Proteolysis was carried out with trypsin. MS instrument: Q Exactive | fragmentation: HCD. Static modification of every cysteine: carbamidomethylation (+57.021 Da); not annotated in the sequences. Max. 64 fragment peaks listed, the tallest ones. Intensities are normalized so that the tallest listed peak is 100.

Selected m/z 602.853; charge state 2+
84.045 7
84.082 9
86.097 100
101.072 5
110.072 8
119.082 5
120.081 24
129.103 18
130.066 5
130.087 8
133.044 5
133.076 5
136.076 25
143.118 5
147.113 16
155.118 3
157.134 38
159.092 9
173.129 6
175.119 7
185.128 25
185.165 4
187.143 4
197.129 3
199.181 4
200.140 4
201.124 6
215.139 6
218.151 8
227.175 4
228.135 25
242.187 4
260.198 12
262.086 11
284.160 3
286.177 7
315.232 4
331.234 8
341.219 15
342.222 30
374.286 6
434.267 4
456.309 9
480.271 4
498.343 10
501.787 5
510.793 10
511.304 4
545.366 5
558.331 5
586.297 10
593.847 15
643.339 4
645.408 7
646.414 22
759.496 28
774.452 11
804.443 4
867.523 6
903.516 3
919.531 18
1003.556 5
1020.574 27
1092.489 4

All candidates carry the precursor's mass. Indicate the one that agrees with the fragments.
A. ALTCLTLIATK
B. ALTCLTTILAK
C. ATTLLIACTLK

Which one? B, ALTCLTTILAK. Matched fragment ions of the b and y series: 9 for A, 11 for B and 2 for C.

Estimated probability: 99%
Annotated peaks: 147.113 y(1) +K | 218.151 y(2) +A | 331.234 y(3) +L | 545.366 y(5) +TI | 646.414 y(6) +T | 759.496 y(7) +L | 919.531 y(8) +C | 1020.574 y(9) +T | 510.793 y(9)^2 | 185.128 b(2) +AL | 286.177 b(3) +T | 129.103 y(1)-H2O | 130.087 y(1)-NH3 | 200.140 y(2)-H2O | 201.124 y(2)-NH3 | 1003.556 y(9)-NH3 | 501.787 y(9)-H2O^2 | 558.331 y(10)-H2O^2 | 157.134 a(2) | 593.847 p-H2O^2 | 187.143 int(LT-CO) | 197.129 int(LT-H2O) | 199.181 int(IL-CO) | 215.139 int(LT) | 227.175 int(IL) | 262.086 int(TC) | 84.082 immonium K-NH3 | 86.097 immonium L/I | 133.044 immonium C(cam)